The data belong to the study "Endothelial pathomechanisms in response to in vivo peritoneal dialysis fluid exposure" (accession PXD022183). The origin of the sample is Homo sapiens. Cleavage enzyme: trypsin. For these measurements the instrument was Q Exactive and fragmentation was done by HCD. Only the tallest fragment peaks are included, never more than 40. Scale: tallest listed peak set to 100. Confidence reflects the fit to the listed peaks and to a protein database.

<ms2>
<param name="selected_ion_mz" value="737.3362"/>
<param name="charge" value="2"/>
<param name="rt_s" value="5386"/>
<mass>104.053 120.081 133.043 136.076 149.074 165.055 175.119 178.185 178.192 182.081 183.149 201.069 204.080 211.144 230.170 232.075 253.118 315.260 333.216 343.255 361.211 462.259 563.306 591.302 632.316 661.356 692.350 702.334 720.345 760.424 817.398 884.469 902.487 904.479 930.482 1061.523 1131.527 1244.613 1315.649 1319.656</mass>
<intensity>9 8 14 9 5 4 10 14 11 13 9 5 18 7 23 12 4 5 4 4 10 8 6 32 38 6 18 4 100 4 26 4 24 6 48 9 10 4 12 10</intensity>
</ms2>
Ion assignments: 720.345 = b_4, 930.482 = b_6, 591.302 = b_3, 817.398 = b_5, 902.487 = a_6, 230.170 = intact tag, 692.350 = a_4, 204.080 = internal-C[Carbamidomethyl]A-28, 133.043 = C(cam) immonium, 182.081 = y_1, 232.075 = internal-C[Carbamidomethyl]A, 361.211 = b_1, 136.076 = Y immonium, 104.053 = M immonium, 1061.523 = b_7, 183.149 = internal-PL-28, 462.259 = b_2, 211.144 = internal-PL, 563.306 = a_3, 253.118 = y_2, 333.216 = a_1, 702.334 = b_4-18
Peptide candidates:
1. [TMT6plex]-MTEEPLMC[Carbamidomethyl]AY - 99%
Molecular formula: C60[13C]4H101N12[15N]O20S3 | Mass error: +1.8 ppm | Share of listed intensity explained: 72% | Species: Homo sapiens | Precursor neutral mass: 1472.658 Da | Cleavage: one end was not made by the enzyme